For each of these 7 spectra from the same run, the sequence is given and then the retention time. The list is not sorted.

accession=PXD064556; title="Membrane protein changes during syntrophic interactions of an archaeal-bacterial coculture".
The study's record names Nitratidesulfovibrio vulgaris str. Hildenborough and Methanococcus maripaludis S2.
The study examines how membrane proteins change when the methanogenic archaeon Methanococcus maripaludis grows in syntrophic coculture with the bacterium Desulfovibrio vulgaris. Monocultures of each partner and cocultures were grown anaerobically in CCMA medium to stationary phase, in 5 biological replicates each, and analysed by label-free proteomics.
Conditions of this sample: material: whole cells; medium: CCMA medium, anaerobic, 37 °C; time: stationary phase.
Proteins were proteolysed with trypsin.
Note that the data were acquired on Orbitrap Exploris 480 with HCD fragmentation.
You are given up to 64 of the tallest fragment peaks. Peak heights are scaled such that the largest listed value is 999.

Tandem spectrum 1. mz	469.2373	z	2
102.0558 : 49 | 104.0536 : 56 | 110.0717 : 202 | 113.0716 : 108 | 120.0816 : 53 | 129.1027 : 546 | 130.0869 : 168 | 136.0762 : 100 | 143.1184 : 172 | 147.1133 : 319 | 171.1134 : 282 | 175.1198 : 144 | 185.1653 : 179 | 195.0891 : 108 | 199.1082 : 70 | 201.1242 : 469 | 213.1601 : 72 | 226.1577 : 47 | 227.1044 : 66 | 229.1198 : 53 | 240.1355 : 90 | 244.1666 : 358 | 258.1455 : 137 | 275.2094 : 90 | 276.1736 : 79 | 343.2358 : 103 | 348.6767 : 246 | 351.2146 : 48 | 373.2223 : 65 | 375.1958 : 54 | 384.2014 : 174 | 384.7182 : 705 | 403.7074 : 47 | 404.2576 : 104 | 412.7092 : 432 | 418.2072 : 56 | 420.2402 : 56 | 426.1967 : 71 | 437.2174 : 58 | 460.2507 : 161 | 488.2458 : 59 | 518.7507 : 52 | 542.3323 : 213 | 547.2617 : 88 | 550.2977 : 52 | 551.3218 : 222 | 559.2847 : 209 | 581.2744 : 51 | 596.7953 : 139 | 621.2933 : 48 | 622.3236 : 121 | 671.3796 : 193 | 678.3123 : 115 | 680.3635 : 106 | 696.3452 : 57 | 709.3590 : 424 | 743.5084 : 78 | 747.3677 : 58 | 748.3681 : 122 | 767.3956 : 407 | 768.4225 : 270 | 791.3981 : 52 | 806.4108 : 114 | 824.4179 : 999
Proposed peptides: {"DISSMEKK": 0.99}
Peak identities: {"102.0558": "imm. E", "104.0536": "imm. M", "129.1027": "y1-H2O", "130.0869": "y1-NH3", "147.1133": "y1", "201.1242": "a2", "229.1198": "b2", "275.2094": "y2", "404.2576": "y3", "622.3236": "y5", "709.3590": "y6"}
Elution time: 9.6 minutes

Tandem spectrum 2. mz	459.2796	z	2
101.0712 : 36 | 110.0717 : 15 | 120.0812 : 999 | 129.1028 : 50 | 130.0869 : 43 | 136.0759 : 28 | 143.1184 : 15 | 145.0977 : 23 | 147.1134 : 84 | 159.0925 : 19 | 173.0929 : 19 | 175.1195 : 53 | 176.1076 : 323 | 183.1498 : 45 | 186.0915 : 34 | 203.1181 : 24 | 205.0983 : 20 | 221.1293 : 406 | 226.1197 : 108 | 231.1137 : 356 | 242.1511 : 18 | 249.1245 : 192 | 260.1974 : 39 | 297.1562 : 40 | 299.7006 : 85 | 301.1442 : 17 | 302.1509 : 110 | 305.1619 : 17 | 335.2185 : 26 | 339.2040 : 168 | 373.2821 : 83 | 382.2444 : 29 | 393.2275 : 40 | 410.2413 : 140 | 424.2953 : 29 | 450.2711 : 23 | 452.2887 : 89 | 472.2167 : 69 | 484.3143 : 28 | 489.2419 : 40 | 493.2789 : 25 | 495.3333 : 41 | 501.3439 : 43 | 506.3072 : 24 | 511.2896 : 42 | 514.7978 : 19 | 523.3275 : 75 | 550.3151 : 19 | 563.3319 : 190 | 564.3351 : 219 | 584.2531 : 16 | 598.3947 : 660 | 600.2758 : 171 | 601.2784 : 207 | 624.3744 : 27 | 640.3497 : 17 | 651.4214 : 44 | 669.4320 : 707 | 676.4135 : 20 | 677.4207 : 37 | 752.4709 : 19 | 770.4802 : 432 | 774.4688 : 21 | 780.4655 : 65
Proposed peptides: {"FTAPQLIK": 0.99}
Peak identities: {"101.0712": "imm. Q", "120.0812": "imm. F", "129.1028": "y1-H2O", "130.0869": "y1-NH3", "145.0977": "internal-TA-CO", "147.1134": "y1", "173.0929": "internal-TA", "221.1293": "a2", "226.1197": "internal-PQ", "231.1137": "b2-H2O", "242.1511": "internal-QL", "249.1245": "b2", "260.1974": "y2", "297.1562": "internal-APQ", "299.7006": "y5^2", "302.1509": "b3-H2O", "335.2185": "y6^2", "339.2040": "internal-PQL", "373.2821": "y3", "410.2413": "internal-APQL", "450.2711": "prec-H2O^2", "452.2887": "internal-PQLI", "484.3143": "y4-NH3", "501.3439": "y4", "598.3947": "y5", "640.3497": "b6-H2O", "669.4320": "y6", "752.4709": "y7-H2O", "770.4802": "y7"}
Likely also present: AREDQPLGLAFR (3+), giving y1 175.1195, y3 393.2275, b4 472.2167, y4 506.3072, y5 563.3319, b5 600.2758, y6 676.4135
Elution time: 25.5 minutes

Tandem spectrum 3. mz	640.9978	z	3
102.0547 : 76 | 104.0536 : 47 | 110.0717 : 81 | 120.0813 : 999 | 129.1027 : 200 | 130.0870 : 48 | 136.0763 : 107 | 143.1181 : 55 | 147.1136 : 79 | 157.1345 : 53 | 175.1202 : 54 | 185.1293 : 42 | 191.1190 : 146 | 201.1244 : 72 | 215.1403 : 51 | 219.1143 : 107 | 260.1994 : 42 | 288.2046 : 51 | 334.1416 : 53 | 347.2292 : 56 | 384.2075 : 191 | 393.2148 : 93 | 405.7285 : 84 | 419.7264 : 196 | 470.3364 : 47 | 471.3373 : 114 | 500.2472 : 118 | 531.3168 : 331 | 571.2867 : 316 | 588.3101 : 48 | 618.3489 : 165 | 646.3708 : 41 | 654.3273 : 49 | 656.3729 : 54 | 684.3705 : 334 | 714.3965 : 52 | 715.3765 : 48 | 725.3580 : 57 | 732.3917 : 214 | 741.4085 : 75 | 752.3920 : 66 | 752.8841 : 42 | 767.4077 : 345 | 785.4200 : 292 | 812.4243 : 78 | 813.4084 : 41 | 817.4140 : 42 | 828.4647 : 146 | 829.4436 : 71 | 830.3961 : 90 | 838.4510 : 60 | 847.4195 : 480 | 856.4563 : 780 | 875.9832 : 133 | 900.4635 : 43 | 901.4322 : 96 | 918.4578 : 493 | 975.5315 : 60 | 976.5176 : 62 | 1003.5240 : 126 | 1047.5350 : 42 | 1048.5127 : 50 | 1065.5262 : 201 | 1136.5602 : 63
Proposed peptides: {"DRLDALTAFADNSPSSLK": 0.99}
Peak identities: {"120.0813": "imm. F", "129.1027": "y1-H2O", "130.0870": "y1-NH3", "147.1136": "y1", "157.1345": "internal-AL-CO", "185.1293": "internal-AL", "191.1190": "internal-AF-CO", "201.1244": "internal-SL", "215.1403": "internal-LT", "219.1143": "internal-AF", "260.1994": "y2", "334.1416": "internal-FAD", "347.2292": "y3", "384.2075": "b7-H2O^2", "393.2148": "b7^2", "419.7264": "b8-H2O^2", "500.2472": "b4", "531.3168": "y5", "571.2867": "b5", "618.3489": "y6", "656.3729": "a6", "684.3705": "b6", "732.3917": "y7", "767.4077": "b7-H2O", "785.4200": "b7", "828.4647": "a8", "830.3961": "y8-NH3", "838.4510": "b8-H2O", "847.4195": "y8", "856.4563": "b8", "901.4322": "y9-NH3", "918.4578": "y9", "975.5315": "a9", "1003.5240": "b9", "1065.5262": "y10", "1136.5602": "y11"}
Elution time: 32.0 minutes

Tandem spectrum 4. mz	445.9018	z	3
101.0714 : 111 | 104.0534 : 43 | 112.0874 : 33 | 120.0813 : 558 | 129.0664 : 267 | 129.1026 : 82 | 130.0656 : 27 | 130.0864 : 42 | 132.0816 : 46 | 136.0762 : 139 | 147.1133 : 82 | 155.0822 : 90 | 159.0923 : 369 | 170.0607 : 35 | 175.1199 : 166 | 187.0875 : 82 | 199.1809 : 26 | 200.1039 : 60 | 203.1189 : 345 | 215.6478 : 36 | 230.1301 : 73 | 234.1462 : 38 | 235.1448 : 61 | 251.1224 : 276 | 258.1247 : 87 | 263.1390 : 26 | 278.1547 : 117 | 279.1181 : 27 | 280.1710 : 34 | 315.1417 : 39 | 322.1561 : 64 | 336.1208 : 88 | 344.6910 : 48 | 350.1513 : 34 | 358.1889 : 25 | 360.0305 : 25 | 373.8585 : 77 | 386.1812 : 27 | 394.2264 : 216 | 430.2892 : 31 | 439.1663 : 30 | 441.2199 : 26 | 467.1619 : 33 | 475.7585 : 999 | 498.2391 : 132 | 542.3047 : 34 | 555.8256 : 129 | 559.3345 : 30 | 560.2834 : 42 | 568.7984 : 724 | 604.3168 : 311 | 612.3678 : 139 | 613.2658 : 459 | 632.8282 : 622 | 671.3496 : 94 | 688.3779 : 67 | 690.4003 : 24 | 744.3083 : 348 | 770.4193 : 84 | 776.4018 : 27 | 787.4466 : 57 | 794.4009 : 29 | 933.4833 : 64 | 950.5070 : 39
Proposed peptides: {"AGAWYVEEVRR": 0.99}
Peak identities: {"101.0714": "a2", "112.0874": "imm. R-NH3", "129.0664": "b2", "136.0762": "imm. Y", "159.0923": "imm. W", "175.1199": "y1", "200.1039": "b3", "215.6478": "y3^2", "230.1301": "internal-AW-CO", "235.1448": "internal-YV-CO", "258.1247": "internal-AW", "263.1390": "internal-YV", "280.1710": "y4^2", "322.1561": "internal-WY-CO", "344.6910": "y5^2", "350.1513": "internal-WY", "358.1889": "a4", "386.1812": "b4", "394.2264": "y6^2", "430.2892": "y3", "475.7585": "y7^2", "542.3047": "y4-NH3", "559.3345": "y4", "560.2834": "y8-NH3^2", "568.7984": "y8^2", "604.3168": "y9^2", "632.8282": "y10^2", "671.3496": "y5-NH3", "688.3779": "y5", "770.4193": "y6-NH3", "787.4466": "y6", "933.4833": "y7-NH3", "950.5070": "y7"}
Likely also present: FMDGYMK (2+), giving y1 147.1133, y2 278.1547, b2 279.1181, y3 441.2199, y4 498.2391, y5 613.2658, y6 744.3083
Elution time: 22.6 minutes

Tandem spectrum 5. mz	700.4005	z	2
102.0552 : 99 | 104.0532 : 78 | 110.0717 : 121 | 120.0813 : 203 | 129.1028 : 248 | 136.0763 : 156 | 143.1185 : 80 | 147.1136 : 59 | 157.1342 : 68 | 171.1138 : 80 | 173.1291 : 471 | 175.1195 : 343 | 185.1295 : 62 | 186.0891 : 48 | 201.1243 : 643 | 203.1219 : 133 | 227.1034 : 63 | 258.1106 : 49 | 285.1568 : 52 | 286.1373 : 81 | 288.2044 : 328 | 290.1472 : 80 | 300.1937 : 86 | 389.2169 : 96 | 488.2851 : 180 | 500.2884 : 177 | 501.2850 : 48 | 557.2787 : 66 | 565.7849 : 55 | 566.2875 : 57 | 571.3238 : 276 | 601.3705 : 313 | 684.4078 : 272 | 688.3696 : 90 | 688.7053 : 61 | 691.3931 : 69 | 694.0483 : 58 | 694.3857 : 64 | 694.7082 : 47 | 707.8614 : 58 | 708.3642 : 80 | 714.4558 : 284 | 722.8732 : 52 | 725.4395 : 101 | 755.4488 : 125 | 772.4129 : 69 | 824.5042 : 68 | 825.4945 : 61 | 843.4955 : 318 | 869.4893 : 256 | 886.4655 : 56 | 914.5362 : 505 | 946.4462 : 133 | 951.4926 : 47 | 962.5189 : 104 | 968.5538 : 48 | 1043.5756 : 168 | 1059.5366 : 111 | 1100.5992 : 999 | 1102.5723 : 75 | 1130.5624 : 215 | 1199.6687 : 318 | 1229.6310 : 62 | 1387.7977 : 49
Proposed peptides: {"SLVGEAEIIVVDR": 0.99}
Peak identities: {"102.0552": "imm. E", "173.1291": "a2", "175.1195": "y1", "201.1243": "b2", "258.1106": "internal-GEA", "290.1472": "y2", "300.1937": "b3", "389.2169": "y3", "488.2851": "y4", "601.3705": "y5", "691.3931": "prec-H2O^2", "714.4558": "y6", "825.4945": "y7-H2O", "843.4955": "y7", "914.5362": "y8", "1043.5756": "y9", "1100.5992": "y10", "1199.6687": "y11"}
Likely also present: GNDQVRFELAVNALAPDLR (3+), giving y2 288.2044, y4 500.2884, y5 571.3238, y6 684.4078, y7 755.4488, y8 869.4893, b8 946.4462, y9 968.5538, b10 1130.5624, b11 1229.6310
Elution time: 37.8 minutes

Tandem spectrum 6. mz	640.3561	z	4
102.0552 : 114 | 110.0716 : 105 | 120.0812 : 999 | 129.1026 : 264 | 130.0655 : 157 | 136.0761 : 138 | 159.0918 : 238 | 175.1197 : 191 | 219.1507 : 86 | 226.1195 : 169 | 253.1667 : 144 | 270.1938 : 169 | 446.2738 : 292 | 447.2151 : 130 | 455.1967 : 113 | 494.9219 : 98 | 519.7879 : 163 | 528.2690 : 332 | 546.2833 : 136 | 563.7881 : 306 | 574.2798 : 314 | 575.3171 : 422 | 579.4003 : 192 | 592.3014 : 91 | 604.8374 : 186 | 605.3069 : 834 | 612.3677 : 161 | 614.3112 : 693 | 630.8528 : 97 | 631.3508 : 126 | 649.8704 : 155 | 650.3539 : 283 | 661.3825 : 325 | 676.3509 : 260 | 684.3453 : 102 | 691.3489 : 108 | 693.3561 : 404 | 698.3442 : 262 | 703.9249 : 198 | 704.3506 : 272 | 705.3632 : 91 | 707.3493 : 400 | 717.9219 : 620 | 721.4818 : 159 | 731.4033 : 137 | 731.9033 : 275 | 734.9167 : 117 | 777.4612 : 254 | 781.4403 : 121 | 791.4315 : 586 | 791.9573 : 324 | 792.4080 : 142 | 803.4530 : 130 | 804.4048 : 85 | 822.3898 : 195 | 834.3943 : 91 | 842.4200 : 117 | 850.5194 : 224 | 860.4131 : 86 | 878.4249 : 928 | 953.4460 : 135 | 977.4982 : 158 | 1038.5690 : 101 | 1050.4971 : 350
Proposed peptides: {"LRPLVAAEKDDLLFVSSEESAIR": 0.99}
Peak identities: {"102.0552": "imm. E", "120.0812": "imm. F", "175.1197": "y1", "253.1667": "b2-NH3", "270.1938": "b2", "446.2738": "y4", "575.3171": "y5", "579.4003": "b5", "604.8374": "b11^2", "661.3825": "b12^2", "717.9219": "b13^2", "721.4818": "b7", "850.5194": "b8", "860.4131": "y8-H2O", "878.4249": "y8", "977.4982": "y9"}
Elution time: 33.2 minutes

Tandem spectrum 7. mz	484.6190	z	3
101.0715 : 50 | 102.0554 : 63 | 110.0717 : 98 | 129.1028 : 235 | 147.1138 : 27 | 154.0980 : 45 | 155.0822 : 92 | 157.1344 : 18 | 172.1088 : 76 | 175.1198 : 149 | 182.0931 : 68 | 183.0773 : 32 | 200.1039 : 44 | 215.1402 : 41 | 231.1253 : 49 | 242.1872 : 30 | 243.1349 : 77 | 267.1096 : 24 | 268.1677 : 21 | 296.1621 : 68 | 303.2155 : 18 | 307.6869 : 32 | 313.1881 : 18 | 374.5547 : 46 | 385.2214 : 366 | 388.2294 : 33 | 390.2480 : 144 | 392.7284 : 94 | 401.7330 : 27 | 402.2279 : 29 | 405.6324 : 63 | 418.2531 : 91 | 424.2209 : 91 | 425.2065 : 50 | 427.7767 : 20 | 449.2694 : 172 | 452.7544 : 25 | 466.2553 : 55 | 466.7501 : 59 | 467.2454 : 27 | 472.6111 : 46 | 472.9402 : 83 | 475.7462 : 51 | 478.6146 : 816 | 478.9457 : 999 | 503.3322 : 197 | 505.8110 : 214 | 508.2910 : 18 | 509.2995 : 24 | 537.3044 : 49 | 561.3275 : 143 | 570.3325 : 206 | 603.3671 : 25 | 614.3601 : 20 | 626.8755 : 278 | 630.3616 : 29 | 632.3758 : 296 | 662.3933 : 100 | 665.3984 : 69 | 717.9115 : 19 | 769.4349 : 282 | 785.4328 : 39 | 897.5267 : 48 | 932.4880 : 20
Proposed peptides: {"QALEIKHEISKR": 0.99}
Peak identities: {"101.0715": "a1", "102.0554": "imm. E", "110.0717": "imm. H", "172.1088": "a2", "175.1198": "y1", "182.0931": "b2-H2O", "183.0773": "b2-NH3", "200.1039": "b2", "215.1402": "internal-LE-CO", "242.1872": "internal-IK", "243.1349": "internal-LE", "267.1096": "internal-HE", "296.1621": "b3-NH3", "303.2155": "y2", "307.6869": "y5-H2O^2", "313.1881": "b3", "385.2214": "y6^2", "390.2480": "y3", "401.7330": "b7-H2O^2", "402.2279": "b7-NH3^2", "418.2531": "y10^3", "424.2209": "b4-H2O", "425.2065": "b4-NH3", "449.2694": "y7^2", "466.2553": "b8-H2O^2", "466.7501": "b8-NH3^2", "478.6146": "prec-H2O^3", "478.9457": "prec-NH3^3", "503.3322": "y4", "505.8110": "y8^2", "508.2910": "internal-EIKH", "537.3044": "b5-H2O", "561.3275": "y9-H2O^2", "570.3325": "y9^2", "614.3601": "y5-H2O", "626.8755": "y10^2", "630.3616": "b11-H2O^2", "632.3758": "y5", "662.3933": "y11^2", "665.3984": "b6-H2O", "769.4349": "y6", "897.5267": "y7", "932.4880": "b8-NH3"}
Elution time: 9.8 minutes